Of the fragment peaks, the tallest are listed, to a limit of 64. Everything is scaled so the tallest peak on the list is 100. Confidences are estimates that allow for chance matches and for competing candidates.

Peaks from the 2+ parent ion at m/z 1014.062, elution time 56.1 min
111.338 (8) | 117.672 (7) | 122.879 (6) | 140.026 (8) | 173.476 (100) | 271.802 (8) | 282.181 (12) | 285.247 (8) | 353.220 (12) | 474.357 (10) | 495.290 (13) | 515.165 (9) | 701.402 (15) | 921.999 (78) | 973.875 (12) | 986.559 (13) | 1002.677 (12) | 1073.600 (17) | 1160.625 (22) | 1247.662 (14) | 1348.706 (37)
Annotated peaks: b3 (282.181), b4 (353.220), internal PAINV (495.290), y7 (701.402), y19(2+) (921.999), y10 (986.559), y11 (1073.600), y12 (1160.625), y13 (1247.662), y14 (1348.706)
Peptide: AIPAINVTSSSTAIAALEAAR, very likely, 90%
PTMs: none; Chemical formula: C87H151N25O30; Explained intensity: 55%; Protein: Fructose-bisphosphate aldolase (SJAG_01310, B6K0B6); Residues: 30-50; Taxon: Schizosaccharomyces japonicus; Precursor neutral mass: 2026.109 Da; Specificity: one end was not made by the enzyme

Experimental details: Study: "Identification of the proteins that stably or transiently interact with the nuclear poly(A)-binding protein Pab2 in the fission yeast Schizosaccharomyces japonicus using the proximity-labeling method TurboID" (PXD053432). Biological source: Schizosaccharomyces japonicus. Cleaved with trypsin. The instrument was Orbitrap Fusion, and the fragmentation method was HCD.